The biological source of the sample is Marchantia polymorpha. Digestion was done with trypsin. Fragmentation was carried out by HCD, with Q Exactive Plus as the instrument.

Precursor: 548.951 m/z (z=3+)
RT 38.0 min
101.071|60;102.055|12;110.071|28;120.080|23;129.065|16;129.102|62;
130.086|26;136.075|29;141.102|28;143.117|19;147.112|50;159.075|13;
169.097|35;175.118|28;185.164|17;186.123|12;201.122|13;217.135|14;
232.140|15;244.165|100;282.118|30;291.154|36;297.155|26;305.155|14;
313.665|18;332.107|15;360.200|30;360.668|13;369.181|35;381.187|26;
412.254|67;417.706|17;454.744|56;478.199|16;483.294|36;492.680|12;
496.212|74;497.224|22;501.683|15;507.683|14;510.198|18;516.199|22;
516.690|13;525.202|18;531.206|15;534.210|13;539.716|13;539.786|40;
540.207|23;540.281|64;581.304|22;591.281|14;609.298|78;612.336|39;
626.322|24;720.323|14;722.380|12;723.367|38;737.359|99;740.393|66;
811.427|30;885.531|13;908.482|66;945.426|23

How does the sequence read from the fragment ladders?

At charge 3+, a precursor m/z of 548.951 gives a neutral mass of 1643.831 Da.

Starting from water plus a proton (19.018), the y series reads from the C-terminus:
y1 147.112: +128.094 = K
y2 244.165: +97.053 = P
y4 412.254: +168.089 = possibly A + P (order not shown)
y5 483.294: +71.040 = A
y6 612.336: +129.042 = E
y7 740.393: +128.057 = Q
y8 811.427: +71.034 = A
y9 908.482: +97.055 = P
MH+ exceeds the last y ion by 736.36, corresponding to a gap that this step does not resolve

In the b series, reading runs from the N-terminus and begins at a proton (1.007):
b 282.118: +281.111 = a gap that this step does not resolve
b 381.187: +99.069 = V
b 496.212: +115.025 = D
b 609.298: +113.086 = L/I
b 737.359: +128.061 = Q

From these steps alone: (281.111 Da)VDLQPAQEA(168.089 Da)PK. Read L as L or I.

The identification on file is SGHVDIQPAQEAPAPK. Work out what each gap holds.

281.111: SGH, 281.112 by calculation
168.089: PA, 168.090 by calculation
Total: 1643.827 Da calculated, 1643.831 Da from the precursor.

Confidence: confident, 99%
Assigned peaks: immonium Q 101.071, immonium E 102.055, immonium H 110.071, y1-H2O 129.102, y1-NH3 130.086, int. PA-CO 141.102, y1 147.112, int. PA 169.097, y2 244.165, b3 282.118, int. QPA 297.155, b6++ 305.155, b7-NH3++ 360.668, b7++ 369.181, b4 381.187, y4 412.254, b8++ 417.706, y9++ 454.744, b5-H2O 478.199, y5 483.294, b5 496.212, a6 581.304, b6-H2O 591.281, b6 609.298, y6 612.336, b7-NH3 720.323, y7-H2O 722.380, y7-NH3 723.367, b7 737.359, y7 740.393, y8 811.427, y9 908.482